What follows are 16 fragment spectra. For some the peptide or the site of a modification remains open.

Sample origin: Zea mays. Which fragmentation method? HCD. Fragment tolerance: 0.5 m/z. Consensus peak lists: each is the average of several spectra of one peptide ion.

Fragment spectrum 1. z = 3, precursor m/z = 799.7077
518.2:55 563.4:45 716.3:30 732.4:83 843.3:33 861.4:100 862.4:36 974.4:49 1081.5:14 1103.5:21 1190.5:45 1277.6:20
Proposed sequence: M[+15.9949]EALNSDKNTSSEIETLNEQK, probability 90%
Elemental formula: C96H161N27O42S
Assigned peaks:
y4+: 518.2
y6+: 732.4
y7-H2O+: 843.3
y7+: 861.4
y7+ 13C: 862.4
y8+: 974.4
y9+: 1103.5
y10+: 1190.5
y11+: 1277.6

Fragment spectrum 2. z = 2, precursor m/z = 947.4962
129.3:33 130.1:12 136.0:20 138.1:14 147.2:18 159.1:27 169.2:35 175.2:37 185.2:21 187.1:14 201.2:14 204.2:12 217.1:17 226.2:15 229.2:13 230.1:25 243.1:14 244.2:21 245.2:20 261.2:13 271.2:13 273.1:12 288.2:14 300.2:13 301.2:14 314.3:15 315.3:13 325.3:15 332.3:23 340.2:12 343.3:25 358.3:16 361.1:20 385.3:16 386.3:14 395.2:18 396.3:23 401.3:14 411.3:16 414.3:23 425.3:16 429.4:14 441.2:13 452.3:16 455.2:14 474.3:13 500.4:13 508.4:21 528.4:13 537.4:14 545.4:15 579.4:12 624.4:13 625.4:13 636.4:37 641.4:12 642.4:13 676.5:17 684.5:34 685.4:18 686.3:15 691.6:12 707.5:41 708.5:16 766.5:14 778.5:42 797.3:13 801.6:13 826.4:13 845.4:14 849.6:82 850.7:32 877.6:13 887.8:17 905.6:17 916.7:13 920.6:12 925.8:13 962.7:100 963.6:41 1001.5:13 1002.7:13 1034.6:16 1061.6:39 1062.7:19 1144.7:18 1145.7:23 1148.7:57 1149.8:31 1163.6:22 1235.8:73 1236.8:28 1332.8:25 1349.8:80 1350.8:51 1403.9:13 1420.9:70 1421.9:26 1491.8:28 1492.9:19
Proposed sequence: LMSAAANSSVIAAAGALGYR, probability 99%
Elemental formula: C81H136N24O26S
Assigned peaks:
imm Y: 136.0
y1+: 175.2
a2+: 217.1
b2+: 245.2
b3-H2O+: 314.3
b3+: 332.3
b4-H2O+: 385.3
y3+: 395.2
b5+: 474.3
y4+: 508.4
b6+: 545.4
y5+: 579.4
y6+: 636.4
b7-H2O+: 641.4
b7-NH3+: 642.4
y7+: 707.5
y7+ 13C: 708.5
y8+: 778.5
y9+: 849.6
y9+ 13C: 850.7
y10+: 962.7
y10+ 13C: 963.6
y11+: 1061.6
y11+ 13C: 1062.7
y12+: 1148.7
y12+ 13C: 1149.8
y13+: 1235.8
y13+ 13C: 1236.8
y14+: 1349.8
y14+ 13C: 1350.8
y15+: 1420.9
y15+ 13C: 1421.9
y16+: 1491.8
y16+ 13C: 1492.9

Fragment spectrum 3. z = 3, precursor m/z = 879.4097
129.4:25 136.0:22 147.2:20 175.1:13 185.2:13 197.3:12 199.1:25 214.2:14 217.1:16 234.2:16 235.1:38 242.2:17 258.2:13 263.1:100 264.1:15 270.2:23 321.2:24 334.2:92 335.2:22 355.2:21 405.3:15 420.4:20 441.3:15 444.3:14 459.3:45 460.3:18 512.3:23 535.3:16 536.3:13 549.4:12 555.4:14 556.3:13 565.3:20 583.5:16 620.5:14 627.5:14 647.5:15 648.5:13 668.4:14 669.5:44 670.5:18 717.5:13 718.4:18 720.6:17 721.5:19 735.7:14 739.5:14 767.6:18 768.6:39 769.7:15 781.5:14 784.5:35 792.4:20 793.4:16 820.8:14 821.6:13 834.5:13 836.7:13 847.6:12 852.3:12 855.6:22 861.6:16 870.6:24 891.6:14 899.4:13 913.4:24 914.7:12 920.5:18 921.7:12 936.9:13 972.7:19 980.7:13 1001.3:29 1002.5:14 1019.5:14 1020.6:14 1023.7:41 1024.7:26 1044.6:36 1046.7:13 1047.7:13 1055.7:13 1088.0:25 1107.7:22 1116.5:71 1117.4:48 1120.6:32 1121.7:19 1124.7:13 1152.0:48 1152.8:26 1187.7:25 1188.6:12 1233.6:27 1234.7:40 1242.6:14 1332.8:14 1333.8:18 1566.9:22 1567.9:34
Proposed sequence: M[+15.9949]DAAGSSGAGFTPHVITVQ[+0.9840]AGEDVSSK, probability 99%
Elemental formula: C110H174N30O43S
Assigned peaks:
y1+: 147.2
y2-NH3+: 217.1
y2+: 234.2
a2+: 235.1
b2+: 263.1
y3+: 321.2
b3+: 334.2
b4+: 405.3
y4+: 420.4
y5+: 535.3
b6+: 549.4
y24+++: 768.6
y15++: 784.5
y8+: 792.4
y18++: 936.9
y19++: 972.7
y20++: 1001.3
y10+: 1020.6
y21++: 1044.6
y23++: 1116.5
y24++: 1152.0
y25++: 1187.7
y12+: 1234.7
y13+: 1333.8
y15+: 1567.9

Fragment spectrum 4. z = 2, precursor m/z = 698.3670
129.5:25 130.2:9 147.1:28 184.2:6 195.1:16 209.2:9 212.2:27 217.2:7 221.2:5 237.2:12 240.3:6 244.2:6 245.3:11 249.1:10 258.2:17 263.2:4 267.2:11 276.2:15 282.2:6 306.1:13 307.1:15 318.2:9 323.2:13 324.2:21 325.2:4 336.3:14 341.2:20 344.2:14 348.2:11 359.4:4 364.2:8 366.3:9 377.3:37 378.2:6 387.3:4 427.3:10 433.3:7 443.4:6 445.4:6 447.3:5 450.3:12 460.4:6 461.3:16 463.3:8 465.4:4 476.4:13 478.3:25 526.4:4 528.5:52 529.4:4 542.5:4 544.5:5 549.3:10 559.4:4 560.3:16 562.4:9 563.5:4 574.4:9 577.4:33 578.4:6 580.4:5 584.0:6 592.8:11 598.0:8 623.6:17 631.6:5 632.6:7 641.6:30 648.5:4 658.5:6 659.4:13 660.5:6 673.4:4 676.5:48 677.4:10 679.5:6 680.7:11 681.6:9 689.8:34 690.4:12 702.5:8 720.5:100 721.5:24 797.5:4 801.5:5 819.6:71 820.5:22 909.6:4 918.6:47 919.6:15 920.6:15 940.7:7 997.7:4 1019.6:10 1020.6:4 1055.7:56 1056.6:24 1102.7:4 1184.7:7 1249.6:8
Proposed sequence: NPEHVVPFVTEK, probability 99%
Elemental formula: C64H98N16O19
Assigned peaks:
y1+: 147.1
a2+: 184.2
b2-NH3+: 195.1
b2+: 212.2
y2-H2O+: 258.2
y2+: 276.2
b3-H2O+: 323.2
b3-NH3+: 324.2
b3+: 341.2
y3-H2O+: 359.4
y3+: 377.3
y3+ 13C: 378.2
a4+: 450.3
b4-NH3+: 461.3
y4+: 476.4
b4+: 478.3
y9++: 528.5
a5+: 549.3
b5-H2O+: 559.4
b5-NH3+: 560.3
b5+: 577.4
b5+ 13C: 578.4
y10++: 592.8
y11++: 641.6
a6+: 648.5
b6-H2O+: 658.5
b6-NH3+: 659.4
b6-NH3+ 13C: 660.5
b6+: 676.5
b6+ 13C: 677.4
precursor-H2O++: 689.8
y6-H2O+: 702.5
y6+: 720.5
y6+ 13C: 721.5
y7-H2O+: 801.5
y7+: 819.6
y7+ 13C: 820.5
y8+: 918.6
y8+ 13C: 919.6
b9+: 1019.6
b9+ 13C: 1020.6
y9+: 1055.7
y9+ 13C: 1056.6
b10-H2O+: 1102.7
y10+: 1184.7
b11+: 1249.6

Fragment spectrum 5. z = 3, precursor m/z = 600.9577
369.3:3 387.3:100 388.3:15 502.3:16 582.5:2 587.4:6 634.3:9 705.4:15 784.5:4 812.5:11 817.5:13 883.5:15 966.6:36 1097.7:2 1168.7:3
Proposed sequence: LEHPSTFATLAMDPDR, probability 90%
Elemental formula: C78H121N21O26S
Assigned peaks:
y3-H2O+: 369.3
y3+: 387.3
y3+ 13C: 388.3
y4+: 502.3
a7+: 784.5
b7+: 812.5
y7+: 817.5
b8+: 883.5
b9-H2O+: 966.6
b10+: 1097.7
b11+: 1168.7

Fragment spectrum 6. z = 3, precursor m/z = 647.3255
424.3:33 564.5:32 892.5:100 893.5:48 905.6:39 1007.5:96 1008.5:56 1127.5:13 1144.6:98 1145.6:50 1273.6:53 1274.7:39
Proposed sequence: LQQALLEHDNFENNVR, probability 90%
Elemental formula: C83H130N26O28
Assigned peaks:
b4-NH3+: 424.3
y7+: 892.5
y7+ 13C: 893.5
y8+: 1007.5
y8+ 13C: 1008.5
y9-NH3+: 1127.5
y9+: 1144.6
y9+ 13C: 1145.6
y10+: 1273.6
y10+ 13C: 1274.7

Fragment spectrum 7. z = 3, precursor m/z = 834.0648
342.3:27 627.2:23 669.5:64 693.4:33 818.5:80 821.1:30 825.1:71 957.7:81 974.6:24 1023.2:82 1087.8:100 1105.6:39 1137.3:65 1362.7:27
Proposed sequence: NLVELEPGDGDGEAGNDVRSESLK, probability 60%; alternatively something else, probability 40%
Assigned peaks:
y7+: 818.5
y16++: 825.1
y19-H2O++: 957.7
y20++: 1023.2
y21++: 1087.8
y22++: 1137.3

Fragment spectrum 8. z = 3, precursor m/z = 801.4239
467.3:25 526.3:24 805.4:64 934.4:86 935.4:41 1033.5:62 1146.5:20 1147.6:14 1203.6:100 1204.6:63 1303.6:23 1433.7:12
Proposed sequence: LGNQIAIASTMVGLVEGMVYAHK, probability 90%
Elemental formula: C106H176N28O31S2
Assigned peaks:
b5+: 526.3
y7+: 805.4
y8+: 934.4
y8+ 13C: 935.4
y9+: 1033.5
y10+: 1146.5
y10+ 13C: 1147.6
y11+: 1203.6
y11+ 13C: 1204.6
y13+: 1433.7

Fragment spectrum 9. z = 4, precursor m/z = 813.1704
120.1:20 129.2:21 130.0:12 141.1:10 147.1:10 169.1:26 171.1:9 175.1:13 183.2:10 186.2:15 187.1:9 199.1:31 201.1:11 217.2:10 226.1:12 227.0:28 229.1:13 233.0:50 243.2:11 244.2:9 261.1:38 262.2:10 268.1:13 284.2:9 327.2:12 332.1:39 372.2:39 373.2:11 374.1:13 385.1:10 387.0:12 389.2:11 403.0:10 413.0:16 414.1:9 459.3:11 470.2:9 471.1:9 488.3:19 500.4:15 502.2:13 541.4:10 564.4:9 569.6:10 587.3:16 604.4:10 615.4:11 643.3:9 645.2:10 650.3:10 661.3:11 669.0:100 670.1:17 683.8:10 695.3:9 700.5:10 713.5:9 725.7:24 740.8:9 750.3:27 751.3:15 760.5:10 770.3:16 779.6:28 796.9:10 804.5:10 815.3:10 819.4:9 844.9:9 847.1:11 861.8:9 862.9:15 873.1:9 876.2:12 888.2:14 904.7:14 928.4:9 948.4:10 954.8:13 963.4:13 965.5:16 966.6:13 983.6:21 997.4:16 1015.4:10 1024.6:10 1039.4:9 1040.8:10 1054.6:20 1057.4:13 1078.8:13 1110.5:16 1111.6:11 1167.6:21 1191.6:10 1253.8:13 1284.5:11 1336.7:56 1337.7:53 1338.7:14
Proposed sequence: M[+15.9949]LAGLLKPDTVEGTDIEIPEFN[+0.9840]VSYKPQK, probability 95%
Elemental formula: C146H233N33O48S
Assigned peaks:
y1+: 147.1
a2+: 233.0
b2+: 261.1
b3+: 332.1
y3+: 372.2
y3+ 13C: 373.2
b4+: 389.2
y4+: 500.4
b5+: 502.2
b6+: 615.4
y6+: 750.3
y6+ 13C: 751.3
b15++: 779.6
y14++: 847.1
y15++: 904.7
y17++: 983.6

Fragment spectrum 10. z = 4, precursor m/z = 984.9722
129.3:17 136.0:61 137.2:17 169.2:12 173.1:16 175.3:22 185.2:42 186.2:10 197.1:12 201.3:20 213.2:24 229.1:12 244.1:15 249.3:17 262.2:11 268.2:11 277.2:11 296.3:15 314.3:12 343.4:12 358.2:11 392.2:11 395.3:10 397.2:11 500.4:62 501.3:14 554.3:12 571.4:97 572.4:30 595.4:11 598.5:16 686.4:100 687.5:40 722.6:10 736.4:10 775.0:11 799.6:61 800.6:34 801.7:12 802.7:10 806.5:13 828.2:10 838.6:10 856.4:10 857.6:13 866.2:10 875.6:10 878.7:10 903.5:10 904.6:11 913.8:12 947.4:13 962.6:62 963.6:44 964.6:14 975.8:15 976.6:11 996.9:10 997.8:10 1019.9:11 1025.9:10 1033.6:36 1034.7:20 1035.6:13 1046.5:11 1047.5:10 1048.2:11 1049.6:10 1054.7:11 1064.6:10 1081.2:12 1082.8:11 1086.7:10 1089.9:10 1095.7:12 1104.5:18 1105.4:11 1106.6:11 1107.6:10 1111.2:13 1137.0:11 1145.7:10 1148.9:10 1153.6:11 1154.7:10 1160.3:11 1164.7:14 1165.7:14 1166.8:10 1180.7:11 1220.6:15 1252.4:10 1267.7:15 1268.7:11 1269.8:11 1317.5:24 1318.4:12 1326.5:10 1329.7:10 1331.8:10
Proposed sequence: LVTVEEGFPQHGIGAEIC[+57.0215]MSVVEESFEYLDAPVER, probability 90%
Elemental formula: C174H266N42O58S2
Assigned peaks:
imm Y: 136.0
y1+: 175.3
a2+: 185.2
b2+: 213.2
b3-H2O+: 296.3
b3+: 314.3
b4-H2O+: 395.3
y4+: 500.4
y4+ 13C: 501.3
y5-NH3+: 554.3
y5+: 571.4
y5+ 13C: 572.4
y6+: 686.4
y6+ 13C: 687.5
y7+: 799.6
y7+ 13C: 800.6
b8+: 875.6
y8+: 962.6
y8+ 13C: 963.6
b11-NH3+ or y10-H2O+: 1220.6

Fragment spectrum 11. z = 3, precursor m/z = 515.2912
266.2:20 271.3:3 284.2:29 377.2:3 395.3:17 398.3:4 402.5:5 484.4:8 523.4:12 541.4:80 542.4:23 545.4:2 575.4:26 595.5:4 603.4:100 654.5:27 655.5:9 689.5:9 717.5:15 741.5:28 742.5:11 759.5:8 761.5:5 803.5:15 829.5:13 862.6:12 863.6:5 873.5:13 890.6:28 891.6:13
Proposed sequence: LRDFALSSIGSLHK, probability 99%
Elemental formula: C69H114N20O20
Assigned peaks:
y2-H2O+: 266.2
y2+: 284.2
b7++: 402.5
y4+: 484.4
y5-H2O+: 523.4
y5+: 541.4
y5+ 13C: 542.4
a5+: 575.4
b5+: 603.4
y6+: 654.5
y6+ 13C: 655.5
y7+: 741.5
y7+ 13C: 742.5
b7+: 803.5
b8-NH3+: 873.5
b8+: 890.6
b8+ 13C: 891.6

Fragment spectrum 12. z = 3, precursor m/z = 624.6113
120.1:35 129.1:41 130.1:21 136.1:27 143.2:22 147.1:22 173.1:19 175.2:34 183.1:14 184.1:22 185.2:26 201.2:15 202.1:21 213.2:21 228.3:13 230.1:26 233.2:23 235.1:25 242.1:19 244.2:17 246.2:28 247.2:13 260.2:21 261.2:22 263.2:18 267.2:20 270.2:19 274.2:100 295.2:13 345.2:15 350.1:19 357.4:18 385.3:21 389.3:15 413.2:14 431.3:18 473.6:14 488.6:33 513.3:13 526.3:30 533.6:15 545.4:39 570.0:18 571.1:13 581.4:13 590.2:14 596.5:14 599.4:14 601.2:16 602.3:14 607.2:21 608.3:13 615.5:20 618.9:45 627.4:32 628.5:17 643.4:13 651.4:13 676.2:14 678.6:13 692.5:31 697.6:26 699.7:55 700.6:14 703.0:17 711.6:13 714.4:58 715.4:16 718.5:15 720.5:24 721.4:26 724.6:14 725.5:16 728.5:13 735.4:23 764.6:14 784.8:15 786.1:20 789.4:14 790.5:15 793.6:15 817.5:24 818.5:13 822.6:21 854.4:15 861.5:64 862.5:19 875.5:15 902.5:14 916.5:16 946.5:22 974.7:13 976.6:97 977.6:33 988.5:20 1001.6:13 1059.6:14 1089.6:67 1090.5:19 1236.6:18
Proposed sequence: NN[+0.9840]GSDFFLDFSTHDVR, probability 85%; alternatively N[+0.9840]NGSDFFLDFSTHDVR, probability 15%
Elemental formula: C82H114N22O29
Assigned peaks (top candidate):
imm F: 120.1
y1+: 175.2
a2+: 202.1
b2+: 230.1
b3-NH3+: 270.2
y2+: 274.2
y3+: 389.3
y7++: 431.3
y8++: 488.6
y4+: 526.3
y9++: 545.4
y5+: 627.4
y5+ 13C: 628.5
y11++: 692.5
y6+: 714.4
y6+ 13C: 715.4
y13++: 793.6
y7+: 861.5
y7+ 13C: 862.5
y8+: 976.6
y8+ 13C: 977.6
y9+: 1089.6
y9+ 13C: 1090.5
y10+: 1236.6

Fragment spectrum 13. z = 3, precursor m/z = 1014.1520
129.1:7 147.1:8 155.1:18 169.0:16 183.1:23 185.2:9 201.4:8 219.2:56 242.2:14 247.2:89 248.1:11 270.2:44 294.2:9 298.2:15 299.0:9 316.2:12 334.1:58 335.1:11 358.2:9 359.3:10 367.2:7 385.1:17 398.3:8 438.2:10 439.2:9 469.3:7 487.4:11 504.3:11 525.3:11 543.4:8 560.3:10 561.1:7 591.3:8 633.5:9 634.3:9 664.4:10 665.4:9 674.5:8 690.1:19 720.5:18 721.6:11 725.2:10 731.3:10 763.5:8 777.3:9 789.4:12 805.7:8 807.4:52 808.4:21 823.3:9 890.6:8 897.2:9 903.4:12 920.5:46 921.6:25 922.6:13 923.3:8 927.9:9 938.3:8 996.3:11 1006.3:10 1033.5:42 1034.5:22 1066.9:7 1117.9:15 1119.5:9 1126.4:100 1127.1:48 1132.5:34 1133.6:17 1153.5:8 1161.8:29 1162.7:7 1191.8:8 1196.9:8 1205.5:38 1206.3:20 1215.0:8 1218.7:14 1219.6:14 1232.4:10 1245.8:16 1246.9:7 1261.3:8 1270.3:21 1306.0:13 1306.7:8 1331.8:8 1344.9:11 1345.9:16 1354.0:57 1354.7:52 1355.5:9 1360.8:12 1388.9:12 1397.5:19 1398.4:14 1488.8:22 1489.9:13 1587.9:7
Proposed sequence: M[+15.9949]VSPAESAPAN[+0.9840]DEHVQDIVILSSEQQTK, probability 75%; alternatively M[+15.9949]VSPAESAPANDEHVQ[+0.9840]DIVILSSEQQTK, probability 25%
Assigned peaks (top candidate):
y1-H2O+: 129.1
y1+: 147.1
a2+: 219.2
b2+: 247.2
b3-H2O+ or b6++: 316.2
b3+: 334.1
y3-H2O+: 358.2
y4+: 504.3
y5+: 633.5
y6+: 720.5
b8+ or y7-H2O+: 789.4
y7+: 807.4
y7+ 13C: 808.4
y8-NH3+ or y25+++: 903.4
y8+: 920.5
y8+ 13C: 921.6
y9+: 1033.5
y9+ 13C: 1034.5
b21++ or y20-H2O++: 1117.9
y20++: 1126.4
y10+: 1132.5
y10+ 13C: 1133.6
y22++: 1205.5
y11+: 1245.8
y11+ 13C: 1246.9
y23++: 1270.3
y24++: 1306.0
y25++: 1354.0
y12+: 1360.8
b26++ or y26++: 1397.5
y13+: 1488.8
y13+ 13C: 1489.9
y14+: 1587.9

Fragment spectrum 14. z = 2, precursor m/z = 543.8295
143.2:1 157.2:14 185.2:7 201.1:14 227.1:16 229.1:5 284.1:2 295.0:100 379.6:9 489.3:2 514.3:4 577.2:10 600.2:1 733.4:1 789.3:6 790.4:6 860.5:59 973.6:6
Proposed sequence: LLALVTSGNAK, probability 90%
Elemental formula: C48H87N13O15
Assigned peaks:
y2-NH3+: 201.1
b2+: 227.1
y6+: 577.2
y8+: 789.3
y9+: 860.5
y10+: 973.6

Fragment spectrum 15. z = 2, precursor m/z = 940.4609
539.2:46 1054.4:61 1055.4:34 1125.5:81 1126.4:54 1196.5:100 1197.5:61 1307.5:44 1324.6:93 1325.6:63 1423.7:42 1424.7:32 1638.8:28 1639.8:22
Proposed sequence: QISQVQAADSTFVSQDR, probability 90%
Elemental formula: C78H126N24O30
Assigned peaks:
b5-NH3+: 539.2
y9+: 1054.4
y9+ 13C: 1055.4
y10+: 1125.5
y10+ 13C: 1126.4
y11+: 1196.5
y11+ 13C: 1197.5
y12-NH3+: 1307.5
y12+: 1324.6
y12+ 13C: 1325.6
y13+: 1423.7
y13+ 13C: 1424.7
y15+: 1638.8
y15+ 13C: 1639.8

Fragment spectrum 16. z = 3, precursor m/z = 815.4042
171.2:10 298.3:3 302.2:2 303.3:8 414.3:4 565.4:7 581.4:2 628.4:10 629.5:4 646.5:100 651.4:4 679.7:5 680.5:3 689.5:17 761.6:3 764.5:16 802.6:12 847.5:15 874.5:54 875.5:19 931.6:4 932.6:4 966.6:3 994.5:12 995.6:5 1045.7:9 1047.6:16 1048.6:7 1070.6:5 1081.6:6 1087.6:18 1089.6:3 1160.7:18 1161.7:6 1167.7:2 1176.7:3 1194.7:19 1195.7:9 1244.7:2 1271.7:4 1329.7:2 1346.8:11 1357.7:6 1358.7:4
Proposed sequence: LSPLSHEPADFYNVDIPLDSSK, probability 90%
Elemental formula: C110H166N26O37
Assigned peaks:
b3+: 298.3
y3-H2O+: 303.3
y6-H2O+: 628.4
y6+: 646.5
b12++: 679.7
b7+: 764.5
y8+: 874.5
y8+ 13C: 875.5
b9+: 932.6
b10+: 1047.6
b10+ 13C: 1048.6
y10-NH3+: 1070.6
y10+: 1087.6
b11-H2O+: 1176.7
b11+: 1194.7
b11+ 13C: 1195.7
b12+: 1357.7
b12+ 13C: 1358.7